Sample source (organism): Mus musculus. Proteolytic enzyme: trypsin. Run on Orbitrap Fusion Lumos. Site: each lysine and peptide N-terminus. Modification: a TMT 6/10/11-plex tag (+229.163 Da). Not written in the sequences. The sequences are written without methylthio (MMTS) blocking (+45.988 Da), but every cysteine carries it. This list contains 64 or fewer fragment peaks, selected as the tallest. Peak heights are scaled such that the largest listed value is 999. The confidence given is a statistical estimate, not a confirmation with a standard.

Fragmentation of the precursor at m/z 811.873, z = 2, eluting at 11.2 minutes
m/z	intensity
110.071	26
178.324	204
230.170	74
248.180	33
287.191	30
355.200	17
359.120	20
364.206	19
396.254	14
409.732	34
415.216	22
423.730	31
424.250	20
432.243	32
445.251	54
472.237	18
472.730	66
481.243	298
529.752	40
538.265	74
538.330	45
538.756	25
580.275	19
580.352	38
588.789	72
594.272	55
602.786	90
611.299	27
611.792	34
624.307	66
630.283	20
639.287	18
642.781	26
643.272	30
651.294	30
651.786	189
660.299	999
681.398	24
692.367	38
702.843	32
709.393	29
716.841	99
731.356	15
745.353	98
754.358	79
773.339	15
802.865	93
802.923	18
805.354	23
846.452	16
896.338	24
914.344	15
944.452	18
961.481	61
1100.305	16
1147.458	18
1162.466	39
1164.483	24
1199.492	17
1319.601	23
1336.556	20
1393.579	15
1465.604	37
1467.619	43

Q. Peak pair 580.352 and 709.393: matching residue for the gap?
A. The gap equals 129.041 and corresponds to glutamate (E), which has a residue mass of 129.043.

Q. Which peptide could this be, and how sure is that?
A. GHREHDNEDLGD
Match confidence: 99%

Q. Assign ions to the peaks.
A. 110.07 is imm H, 230.17 is whole tag, 287.19 is b1, 359.12 is int DNE, 396.25 is a2, 424.25 is b2, 472.24 is b6-H2O^2+, 472.73 is b6-NH3^2+, 481.24 is b6^2+, 529.75 is b7-NH3^2+, 538.27 is b7^2+, 580.35 is b3, 594.27 is b8-NH3^2+, 602.79 is b8^2+, 651.29 is b9-H2O^2+, 651.79 is b9-NH3^2+, 660.30 is b9^2+, 681.40 is a4, 692.37 is b4-NH3, 709.39 is b4, 716.84 is b10^2+, 745.35 is b11^2+, 802.87 is parent-H2O^2+, 846.45 is b5, 896.34 is y8-H2O, 914.34 is y8, 944.45 is b6-NH3, 961.48 is b6, 1199.49 is y10, 1319.60 is b9, 1336.56 is y11

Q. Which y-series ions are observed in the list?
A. y8, y10 and y11.

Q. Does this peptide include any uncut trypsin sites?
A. Cleavage did not occur after R3; the total is 1.

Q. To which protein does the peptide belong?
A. Histidine rich calcium binding protein (Hrc, G5E8J6), residues 117 to 128.